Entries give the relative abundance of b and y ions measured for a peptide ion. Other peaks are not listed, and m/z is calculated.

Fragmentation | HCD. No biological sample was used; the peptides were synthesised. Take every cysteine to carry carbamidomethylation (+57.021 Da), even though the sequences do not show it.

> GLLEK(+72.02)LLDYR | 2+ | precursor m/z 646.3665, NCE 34
171.11	18 b_2
175.12	14 y_1
284.20	12 b_3
338.18	100 y_2
340.19	1 y_5(2+)
413.24	2 b_4
440.25	3 y_6(2+)
453.21	23 y_3
504.77	1 y_7(2+)
566.29	25 y_4
613.36	3 b_5
679.38	40 y_5
726.44	2 b_6
879.49	45 y_6
1008.54	47 y_7
1121.62	22 y_8

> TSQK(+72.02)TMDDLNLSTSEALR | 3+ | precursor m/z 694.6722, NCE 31
175.12	89 y_1
189.09	9 b_2
288.20	6 y_2
309.66	1 b_5(2+)
317.15	8 b_3
338.68	4 y_6(2+)
359.24	4 y_3
375.18	2 b_6(2+)
432.69	3 b_7(2+)
438.74	1 y_8(2+)
488.28	8 y_4
490.21	1 b_8(2+)
517.26	19 b_4
575.31	33 y_5
609.82	2 y_11(2+)
618.31	12 b_5
660.31	4 b_11(2+)
676.36	59 y_6
749.35	5 b_6
763.39	100 y_7
864.38	8 b_7
876.48	27 y_8
979.40	14 b_8
990.52	30 y_9
1092.49	5 b_9
1206.53	4 b_10
1218.63	1 y_11

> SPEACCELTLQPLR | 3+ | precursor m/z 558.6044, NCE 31
175.12	64 y_1
185.09	15 b_2
193.13	4 y_3(2+)
257.16	1 y_4(2+)
288.20	5 y_2
313.70	3 y_5(2+)
314.13	6 b_3
385.17	7 b_4
385.26	100 y_3
513.31	68 y_4
545.20	8 b_5
565.31	2 y_9(2+)
626.40	53 y_5
705.23	6 b_6
727.45	66 y_6
834.28	25 b_7
840.53	11 y_7
947.36	4 b_8
1048.41	6 b_9
1129.60	1 y_9

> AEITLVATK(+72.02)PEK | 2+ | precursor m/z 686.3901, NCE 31
147.11	35 y_1
201.09	66 b_2
276.16	11 y_2
314.17	42 b_3
373.21	100 y_3
415.22	31 b_4
528.30	17 b_5
573.32	11 y_4
613.34	1 b_11(2+)
627.37	5 b_6
674.37	24 y_5
745.41	55 y_6
844.48	45 y_7
957.56	20 y_8
999.57	1 b_9
1058.61	26 y_9
1096.62	1 b_10
1171.69	7 y_10
1300.74	1 y_11

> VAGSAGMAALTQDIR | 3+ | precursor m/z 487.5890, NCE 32
171.11	5 b_2
175.12	100 y_1
228.13	24 b_3
266.15	2 y_4(2+)
288.20	3 y_2
315.17	6 b_4
316.67	1 y_5(2+)
386.20	4 b_5
443.22	2 b_6
444.25	20 y_8(2+)
531.29	4 y_4
632.34	14 y_5
716.34	6 b_9
745.42	4 y_6
816.46	1 y_7
829.42	2 b_10
887.49	6 y_8

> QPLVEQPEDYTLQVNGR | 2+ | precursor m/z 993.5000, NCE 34
175.12	66 y_1
226.12	55 b_2
346.18	11 y_3
445.25	15 y_4
950.51	33 y_8
1065.53	14 y_9
1291.63	100 y_11
1548.73	33 y_13

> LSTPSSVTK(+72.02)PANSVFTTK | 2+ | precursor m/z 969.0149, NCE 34
147.11	3 y_1
201.12	9 b_2
248.16	5 y_2
302.17	5 b_3
349.21	9 y_3
399.22	1 b_4
496.28	16 y_4
573.29	1 b_6
595.34	3 y_5
672.36	7 b_7
682.38	6 y_6
773.40	2 b_8
796.42	6 y_7
818.43	5 y_15(2+)
867.46	4 y_8
868.96	1 y_16(2+)
964.51	100 y_9
973.52	1 b_9
1164.63	12 y_10
1265.67	34 y_11
1364.74	7 y_12
1451.77	7 y_13
1538.81	4 y_14
1635.86	5 y_15

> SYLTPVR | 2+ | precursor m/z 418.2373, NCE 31
175.12	19 y_1
236.65	1 y_4(2+)
251.10	41 b_2
274.19	1 y_2
293.19	1 y_5(2+)
364.19	4 b_3
371.24	36 y_3
374.72	1 y_6(2+)
465.23	2 b_4
472.29	55 y_4
562.29	1 b_5
585.37	100 y_5
748.44	2 y_6